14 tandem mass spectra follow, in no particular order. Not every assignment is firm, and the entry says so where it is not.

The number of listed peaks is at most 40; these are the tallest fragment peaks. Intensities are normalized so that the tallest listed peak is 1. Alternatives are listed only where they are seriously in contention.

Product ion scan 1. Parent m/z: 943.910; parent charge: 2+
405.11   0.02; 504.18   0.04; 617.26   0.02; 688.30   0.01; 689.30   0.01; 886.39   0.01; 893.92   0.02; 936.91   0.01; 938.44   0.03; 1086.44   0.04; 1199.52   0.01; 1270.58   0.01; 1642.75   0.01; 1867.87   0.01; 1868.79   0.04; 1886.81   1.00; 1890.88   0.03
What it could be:
- DEC(cam)VIALHDC(cam)NGDVNR: 0.99
Assigned peaks: 405.11 (b(3)+), 504.18 (b(4)+), 617.26 (b(5)+), 688.30 (b(6)+), 886.39 (y(15)++), 938.44 (b(8)+), 1086.44 (y(9)+), 1199.52 (y(10)+), 1270.58 (y(11)+), 1642.75 (y(14)+), 1886.81 (precursor+)

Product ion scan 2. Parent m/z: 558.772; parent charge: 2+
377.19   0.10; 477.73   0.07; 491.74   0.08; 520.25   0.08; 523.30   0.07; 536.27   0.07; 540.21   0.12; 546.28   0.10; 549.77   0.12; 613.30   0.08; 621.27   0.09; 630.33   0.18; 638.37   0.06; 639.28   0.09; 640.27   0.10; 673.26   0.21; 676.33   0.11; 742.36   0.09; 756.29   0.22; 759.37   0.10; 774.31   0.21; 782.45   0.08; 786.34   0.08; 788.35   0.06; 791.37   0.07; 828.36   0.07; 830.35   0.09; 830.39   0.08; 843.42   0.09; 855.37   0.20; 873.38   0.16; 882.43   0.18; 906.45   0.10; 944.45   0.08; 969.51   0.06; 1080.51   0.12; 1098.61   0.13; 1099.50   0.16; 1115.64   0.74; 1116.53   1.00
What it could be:
- SFDEH(cam)TVPK: 0.70
- another sequence or form: 0.30
Assigned peaks: 540.21 (int(DEH(cam)T)), 549.77 (precursor-H2O++), 673.26 (b(5)+), 756.29 (b(6)-H2O+), 774.31 (b(6)+), 855.37 (b(7)-H2O+), 873.38 (b(7)+), 882.43 (y(7)+), 1116.53 (precursor+)

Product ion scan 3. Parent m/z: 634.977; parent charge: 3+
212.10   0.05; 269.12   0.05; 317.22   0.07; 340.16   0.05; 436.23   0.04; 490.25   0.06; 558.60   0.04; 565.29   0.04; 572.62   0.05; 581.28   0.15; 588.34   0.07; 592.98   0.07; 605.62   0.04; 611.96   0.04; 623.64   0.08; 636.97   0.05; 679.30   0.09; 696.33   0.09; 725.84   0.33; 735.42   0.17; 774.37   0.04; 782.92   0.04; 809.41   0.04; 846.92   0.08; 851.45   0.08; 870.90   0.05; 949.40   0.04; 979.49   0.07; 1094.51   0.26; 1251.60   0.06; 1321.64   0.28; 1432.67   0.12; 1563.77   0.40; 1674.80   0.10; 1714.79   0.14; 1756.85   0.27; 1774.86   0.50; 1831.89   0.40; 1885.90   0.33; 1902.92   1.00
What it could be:
- AGT(-h2o)QIENIDEDFRDGLK: 0.85
- another sequence or form: 0.15
Assigned peaks: 212.10 (b(3)+), 269.12 (int(GT(-h2o)Q)), 317.22 (y(3)+), 340.16 (b(4)+), 436.23 (b(5)-NH3+), 490.25 (y(8)++), 588.34 (y(5)+), 679.30 (b(7)-NH3+), 696.33 (b(7)+), 725.84 (y(12)++), 735.42 (y(6)+), 809.41 (b(8)+), 979.49 (y(8)+), 1094.51 (y(9)+), 1321.64 (y(11)+), 1432.67 (y(12)-H2O+), 1563.77 (y(13)+), 1674.80 (y(14)-NH3+), 1774.86 (y(15)+), 1831.89 (y(16)+), 1902.92 (precursor+)

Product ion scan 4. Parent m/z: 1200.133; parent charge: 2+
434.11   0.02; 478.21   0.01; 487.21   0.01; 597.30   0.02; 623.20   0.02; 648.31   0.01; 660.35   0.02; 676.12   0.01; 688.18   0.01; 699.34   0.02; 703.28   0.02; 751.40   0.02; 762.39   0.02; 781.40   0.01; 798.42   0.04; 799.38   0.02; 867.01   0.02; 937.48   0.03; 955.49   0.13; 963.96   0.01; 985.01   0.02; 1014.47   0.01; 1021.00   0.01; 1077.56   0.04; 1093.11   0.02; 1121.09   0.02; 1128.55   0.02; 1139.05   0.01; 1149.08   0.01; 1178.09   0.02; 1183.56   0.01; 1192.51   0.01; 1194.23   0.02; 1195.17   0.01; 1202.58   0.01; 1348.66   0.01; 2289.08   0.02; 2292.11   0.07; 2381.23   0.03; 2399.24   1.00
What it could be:
- ASGPGLNTTGVPASLPVEFTID(cam)AK: 0.30
- ASGPGLNTTGVPASLPVEFTIDAK(cam): 0.05
- another sequence or form: 0.65
Localization is not certain.
Assigned peaks for the first candidate: 597.30 (b(7)+), 751.40 (y(6)+), 799.38 (b(9)+), 937.48 (b(11)-H2O+), 955.49 (b(11)+), 1121.09 (y(22)++), 2399.24 (precursor+)

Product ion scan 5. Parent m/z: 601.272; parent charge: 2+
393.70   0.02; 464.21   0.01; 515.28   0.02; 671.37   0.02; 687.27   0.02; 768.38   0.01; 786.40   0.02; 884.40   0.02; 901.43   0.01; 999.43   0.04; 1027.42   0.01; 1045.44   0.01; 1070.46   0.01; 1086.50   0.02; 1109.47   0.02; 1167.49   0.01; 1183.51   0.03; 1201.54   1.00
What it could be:
- (cam)-GADDDRGPWR: 0.70
- another sequence or form: 0.30
Assigned peaks: 393.70 (y(6)++), 515.28 (y(4)+), 671.37 (y(5)+), 687.27 (b(6)+), 768.38 (y(6)-H2O+), 786.40 (y(6)+), 884.40 (y(7)-NH3+), 901.43 (y(7)+), 999.43 (y(8)-NH3+), 1027.42 (b(9)+), 1070.46 (y(9)-NH3+), 1201.54 (precursor+)

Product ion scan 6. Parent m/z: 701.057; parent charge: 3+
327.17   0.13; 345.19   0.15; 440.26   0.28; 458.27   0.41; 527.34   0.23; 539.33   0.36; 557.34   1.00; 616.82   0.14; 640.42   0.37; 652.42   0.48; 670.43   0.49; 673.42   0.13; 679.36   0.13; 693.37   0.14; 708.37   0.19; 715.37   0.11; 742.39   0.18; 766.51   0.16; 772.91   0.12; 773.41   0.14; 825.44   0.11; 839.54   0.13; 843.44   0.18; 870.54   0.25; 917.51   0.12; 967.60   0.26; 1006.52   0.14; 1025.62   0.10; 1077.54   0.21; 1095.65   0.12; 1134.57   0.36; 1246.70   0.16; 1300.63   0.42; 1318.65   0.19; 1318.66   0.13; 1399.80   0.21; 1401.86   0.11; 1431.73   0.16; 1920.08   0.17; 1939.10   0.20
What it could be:
- YGASLLHTYAGPSLLVLST(-h2o)R: 0.50
- YGASLLHTYAGPSLLVLS(-h2o)TR: 0.35
Localization is not certain.
Assigned peaks for the first candidate: 327.17 (y(3)-H2O+), 345.19 (y(3)+), 440.26 (y(4)-H2O+), 458.27 (y(4)+), 539.33 (y(5)-H2O+), 557.34 (y(5)+), 652.42 (y(6)-H2O+), 670.43 (y(6)+), 742.39 (b(7)+), 772.91 (b(15)++), 773.41 (b(15)++ 13C), 825.44 (b(8)-H2O+), 843.44 (b(8)+), 870.54 (y(8)+), 967.60 (y(9)+), 1006.52 (b(9)+), 1077.54 (b(10)+), 1095.65 (y(11)+), 1134.57 (b(11)+), 1300.63 (b(13)-H2O+), 1318.65 (b(13)+), 1431.73 (b(14)+), 1920.08 (y(19)-H2O+)

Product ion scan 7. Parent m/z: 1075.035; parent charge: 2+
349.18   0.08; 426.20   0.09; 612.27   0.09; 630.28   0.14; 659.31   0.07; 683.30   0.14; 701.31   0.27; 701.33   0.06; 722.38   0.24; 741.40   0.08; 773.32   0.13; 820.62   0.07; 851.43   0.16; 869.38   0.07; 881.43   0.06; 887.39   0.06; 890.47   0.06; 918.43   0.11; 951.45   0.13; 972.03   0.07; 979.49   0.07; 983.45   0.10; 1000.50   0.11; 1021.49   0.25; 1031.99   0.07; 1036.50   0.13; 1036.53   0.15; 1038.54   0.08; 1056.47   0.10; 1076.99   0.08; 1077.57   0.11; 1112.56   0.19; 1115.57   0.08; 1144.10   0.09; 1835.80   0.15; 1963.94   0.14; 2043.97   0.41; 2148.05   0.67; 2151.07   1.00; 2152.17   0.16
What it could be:
- DASVAE(cam)AWLLGQEPYLSSR: 0.30
- (cam)-DASVAEAWLLGQEPYLSSR: 0.05
- another sequence or form: 0.65
Localization is not certain.
Assigned peaks for the first candidate: 349.18 (y(3)+), 426.20 (b(5)-H2O+), 612.27 (b(6)-H2O+), 630.28 (b(6)+), 683.30 (b(7)-H2O+), 701.31 (b(7)+), 722.38 (y(6)+), 851.43 (y(7)+), 869.38 (b(8)-H2O+), 887.39 (b(8)+), 979.49 (y(8)+), 1036.50 (y(9)+)

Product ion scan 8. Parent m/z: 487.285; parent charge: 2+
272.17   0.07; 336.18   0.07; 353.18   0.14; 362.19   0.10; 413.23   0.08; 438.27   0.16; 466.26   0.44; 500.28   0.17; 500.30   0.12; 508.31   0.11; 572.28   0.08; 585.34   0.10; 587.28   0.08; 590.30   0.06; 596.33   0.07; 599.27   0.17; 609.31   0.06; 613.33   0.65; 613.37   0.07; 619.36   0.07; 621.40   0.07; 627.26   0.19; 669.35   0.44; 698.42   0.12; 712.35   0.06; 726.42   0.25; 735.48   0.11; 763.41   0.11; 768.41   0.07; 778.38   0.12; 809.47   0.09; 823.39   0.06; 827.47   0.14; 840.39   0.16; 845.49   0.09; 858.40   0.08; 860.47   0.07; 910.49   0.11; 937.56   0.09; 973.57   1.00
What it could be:
- QE(-h2o)LIFLTK: 0.60
- another sequence or form: 0.40
Assigned peaks: 353.18 (b(3)+), 438.27 (a(4)+), 466.26 (b(4)+), 508.31 (y(4)+), 585.34 (a(5)+), 613.33 (b(5)+), 621.40 (y(5)+), 698.42 (a(6)+), 726.42 (b(6)+), 809.47 (b(7)-H2O+), 827.47 (b(7)+), 973.57 (precursor+)

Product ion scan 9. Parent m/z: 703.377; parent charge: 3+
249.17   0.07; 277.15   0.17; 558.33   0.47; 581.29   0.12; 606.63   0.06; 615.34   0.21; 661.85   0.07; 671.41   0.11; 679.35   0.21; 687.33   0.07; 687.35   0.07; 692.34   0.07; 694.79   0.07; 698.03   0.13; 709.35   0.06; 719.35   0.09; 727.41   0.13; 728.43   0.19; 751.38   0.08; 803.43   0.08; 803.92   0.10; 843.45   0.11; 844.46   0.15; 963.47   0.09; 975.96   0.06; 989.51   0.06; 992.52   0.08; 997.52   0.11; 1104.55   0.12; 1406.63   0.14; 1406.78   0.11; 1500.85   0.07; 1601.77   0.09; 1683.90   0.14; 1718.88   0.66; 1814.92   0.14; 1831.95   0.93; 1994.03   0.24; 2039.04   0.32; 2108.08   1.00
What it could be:
- LYLNSNK(cam)LDFDGLPSGIGK: 0.25
- LYLNSNKLD(cam)FDGLPSGIGK: 0.10
- another sequence or form: 0.65
Localization is not certain.
Assigned peaks for the first candidate: 277.15 (b(2)+), 558.33 (y(6)+), 671.41 (y(7)+), 687.35 (b(6)-H2O+), 719.35 (b(12)++), 728.43 (y(8)+), 843.45 (y(9)+), 989.51 (y(18)-NH3++), 1718.88 (y(16)+), 1814.92 (y(17)-NH3+), 1831.95 (y(17)+)

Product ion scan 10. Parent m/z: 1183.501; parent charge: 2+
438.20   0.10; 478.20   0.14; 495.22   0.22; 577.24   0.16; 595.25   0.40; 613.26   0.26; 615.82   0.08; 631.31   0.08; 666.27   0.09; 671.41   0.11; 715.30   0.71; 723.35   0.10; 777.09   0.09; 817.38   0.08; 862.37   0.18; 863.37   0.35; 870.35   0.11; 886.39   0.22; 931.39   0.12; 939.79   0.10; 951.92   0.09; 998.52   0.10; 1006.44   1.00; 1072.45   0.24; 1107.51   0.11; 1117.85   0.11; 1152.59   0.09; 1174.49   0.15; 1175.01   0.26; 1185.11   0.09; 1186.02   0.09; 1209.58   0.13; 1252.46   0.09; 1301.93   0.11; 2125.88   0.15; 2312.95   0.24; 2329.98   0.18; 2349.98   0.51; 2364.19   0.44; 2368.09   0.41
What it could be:
- QYFSSPC(cam)QGGFTGSFGYGNTGF: 0.90
Assigned peaks: 438.20 (y(4)+), 478.20 (y(5)-NH3+), 495.22 (y(5)+), 595.25 (b(5)-H2O+), 613.26 (b(5)+), 715.30 (y(7)+), 862.37 (y(8)+), 870.35 (b(7)+), 931.39 (y(9)-H2O+), 1006.44 (y(10)+), 1174.49 (precursor-H2O++), 2125.88 (b(20)-H2O+)

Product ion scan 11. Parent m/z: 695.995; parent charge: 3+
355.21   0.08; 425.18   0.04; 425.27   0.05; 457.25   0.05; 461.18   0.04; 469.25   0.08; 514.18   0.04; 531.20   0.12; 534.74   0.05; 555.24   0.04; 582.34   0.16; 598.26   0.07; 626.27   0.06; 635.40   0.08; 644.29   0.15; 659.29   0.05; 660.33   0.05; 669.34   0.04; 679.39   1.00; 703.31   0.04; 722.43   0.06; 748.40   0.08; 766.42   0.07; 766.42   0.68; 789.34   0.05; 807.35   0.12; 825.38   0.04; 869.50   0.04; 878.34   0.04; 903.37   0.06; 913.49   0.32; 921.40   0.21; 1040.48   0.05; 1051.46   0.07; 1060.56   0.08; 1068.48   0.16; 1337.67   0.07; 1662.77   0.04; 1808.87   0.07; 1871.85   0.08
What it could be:
- ATENDIYNFFSPLNPM(cam)R: 0.35
- another sequence or form: 0.65
Assigned peaks: 514.18 (b(5)-NH3+), 531.20 (b(5)+), 626.27 (b(6)-H2O+), 644.29 (b(6)+), 789.34 (b(7)-H2O+), 807.35 (b(7)+), 903.37 (b(8)-H2O+), 921.40 (b(8)+), 1068.48 (b(9)+)

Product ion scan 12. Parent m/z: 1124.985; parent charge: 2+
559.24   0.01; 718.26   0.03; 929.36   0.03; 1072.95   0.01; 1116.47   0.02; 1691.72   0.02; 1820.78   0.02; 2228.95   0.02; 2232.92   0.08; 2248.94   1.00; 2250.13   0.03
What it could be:
- AGDWQC(cam)PNPGC(pam)GNQNFAWR: 0.35
- another sequence or form: 0.65
Assigned peaks: 718.26 (b(6)+), 929.36 (b(8)+), 1116.47 (precursor-NH3++), 1691.72 (y(14)+), 2248.94 (precursor+)

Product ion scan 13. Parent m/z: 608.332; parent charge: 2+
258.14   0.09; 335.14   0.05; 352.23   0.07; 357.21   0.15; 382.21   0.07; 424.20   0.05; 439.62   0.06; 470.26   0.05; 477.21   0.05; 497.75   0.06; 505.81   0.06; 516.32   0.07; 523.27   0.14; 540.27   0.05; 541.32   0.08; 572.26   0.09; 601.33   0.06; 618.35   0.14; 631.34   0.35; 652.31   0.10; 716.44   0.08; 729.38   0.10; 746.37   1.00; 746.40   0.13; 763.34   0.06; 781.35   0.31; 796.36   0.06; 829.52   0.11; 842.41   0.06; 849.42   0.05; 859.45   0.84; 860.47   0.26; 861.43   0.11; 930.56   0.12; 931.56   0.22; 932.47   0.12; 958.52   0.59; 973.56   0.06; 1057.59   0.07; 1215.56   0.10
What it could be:
- GTVVLDDVELR: 0.99
Assigned peaks: 258.14 (b(3)+), 357.21 (b(4)+), 516.32 (y(4)+), 631.34 (y(5)+), 746.37 (y(6)+), 859.45 (y(7)+), 958.52 (y(8)+), 1057.59 (y(9)+)

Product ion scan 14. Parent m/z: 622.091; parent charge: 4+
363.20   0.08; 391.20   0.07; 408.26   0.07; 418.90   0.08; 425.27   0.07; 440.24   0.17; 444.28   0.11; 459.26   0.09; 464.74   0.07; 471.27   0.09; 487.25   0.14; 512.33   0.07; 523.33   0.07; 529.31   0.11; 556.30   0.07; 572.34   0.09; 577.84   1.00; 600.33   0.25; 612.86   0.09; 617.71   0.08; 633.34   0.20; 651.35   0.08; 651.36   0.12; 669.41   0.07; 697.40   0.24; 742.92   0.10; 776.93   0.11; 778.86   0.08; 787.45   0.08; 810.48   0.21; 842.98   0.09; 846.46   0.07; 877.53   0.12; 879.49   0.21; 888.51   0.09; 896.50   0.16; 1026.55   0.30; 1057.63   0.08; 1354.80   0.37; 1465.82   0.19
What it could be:
- FPELLPLSELSPPM(cam)LIEHPLR: 0.30
- FPELLPLSE(cam)LSPPMLIEHPLR: 0.10
- another sequence or form: 0.60
Localization is not certain.
Assigned peaks for the first candidate: 459.26 (a(4)+), 487.25 (b(4)+), 600.33 (b(5)+), 633.34 (y(5)-H2O+), 651.36 (y(5)+), 697.40 (b(6)+), 810.48 (b(7)+), 877.53 (y(7)+), 879.49 (b(8)-H2O+), 1026.55 (b(9)+)

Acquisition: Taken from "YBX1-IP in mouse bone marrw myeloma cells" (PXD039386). This sample is of Mus musculus origin. Sample conditions: material: bone marrow myeloma cells; treatment: immunoprecipitation with anti-YBX1 antibody; extract: YBX1 immunoprecipitate, in-gel trypsin digest. Cleaved with trypsin. Acquisition details: instrument Q Exactive HF, fragmentation CID.